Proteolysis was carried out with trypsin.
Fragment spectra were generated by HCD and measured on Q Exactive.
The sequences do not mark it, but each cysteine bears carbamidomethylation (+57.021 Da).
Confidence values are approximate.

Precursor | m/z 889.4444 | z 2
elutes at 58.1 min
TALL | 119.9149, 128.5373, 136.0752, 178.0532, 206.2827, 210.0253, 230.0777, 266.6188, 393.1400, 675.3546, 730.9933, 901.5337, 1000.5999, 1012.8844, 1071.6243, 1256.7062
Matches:
1) NDYEGQAVLINCLLR: 50%
2) NDYEGQAVIINCLLR: 50%
Leucine and isoleucine cannot be told apart here.
Precursor neutral mass: 1776.874 Da
Annotated peaks (best match):
1071.6243: y9
393.1400: b3
1000.5999: y8
675.3546: y5
901.5337: y7
230.0777: b2
1256.7062: y11
136.0752: immonium Y